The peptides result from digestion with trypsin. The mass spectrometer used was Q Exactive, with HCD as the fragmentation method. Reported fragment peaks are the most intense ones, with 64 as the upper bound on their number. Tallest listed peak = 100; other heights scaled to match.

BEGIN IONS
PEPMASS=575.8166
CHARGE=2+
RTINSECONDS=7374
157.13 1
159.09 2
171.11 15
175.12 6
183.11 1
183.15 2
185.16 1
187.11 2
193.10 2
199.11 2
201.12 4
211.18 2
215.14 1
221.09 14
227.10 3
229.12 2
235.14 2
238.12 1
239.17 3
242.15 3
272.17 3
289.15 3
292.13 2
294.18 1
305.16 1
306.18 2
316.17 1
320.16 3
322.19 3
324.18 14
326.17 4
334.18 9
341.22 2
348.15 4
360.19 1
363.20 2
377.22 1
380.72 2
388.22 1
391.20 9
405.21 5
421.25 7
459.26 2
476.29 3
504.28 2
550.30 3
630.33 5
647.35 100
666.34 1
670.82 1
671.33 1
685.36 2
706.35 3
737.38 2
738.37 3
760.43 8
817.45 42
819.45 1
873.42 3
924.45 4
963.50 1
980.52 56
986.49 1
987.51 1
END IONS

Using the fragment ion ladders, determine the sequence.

Since the precursor at m/z 575.8166 has charge 2+, its neutral mass is 1149.619 Da.

y ladder, read from the C-terminal end, beginning with water plus a proton (19.018):
y1 175.12: +156.10 = R
y2 322.19: +147.07 = F
y3 421.25: +99.06 = V
y4 550.30: +129.05 = E
y5 647.35: +97.05 = P
y6 760.43: +113.08 = L/I
y7 817.45: +57.02 = G
y8 980.52: +163.07 = Y
Step from the last y ion to MH+: 170.11 = a gap (could be A + V, or G + L/I, in either order)

b series, read from the N-terminus, starting from a proton (1.007):
b2 171.11: +170.10 = a gap (could be A + V, or G + L/I, in either order)
b3 334.18: +163.07 = Y
b4 391.20: +57.02 = G
b5 504.28: +113.08 = L/I

These singly charged ions give only part of the sequence: <170.10>YGLPEVFR. Read L as L or I.

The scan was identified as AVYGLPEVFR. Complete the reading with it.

170.10 Da is AV, whose residues add up to 170.106.
Its calculated mass is 1149.618 Da, and the precursor gives 1149.619.

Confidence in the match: secure
What each peak is:
647.35 y5
980.52 y8
817.45 y7
171.11 b2
221.09 internal YG
324.18 y5++
391.20 b4
334.18 b3
760.43 y6
421.25 y3
175.12 y1
630.33 y5-NH3
326.17 internal PEV
201.12 internal EV-CO
550.30 y4
227.10 internal PE
476.29 a5
320.16 internal VYG
322.19 y2
199.11 internal PE-CO
504.28 b5
363.20 a4
193.10 internal YG-CO
380.72 y6++
229.12 internal EV
306.18 a3
305.16 y2-NH3
963.50 y8-NH3
316.17 b3-H2O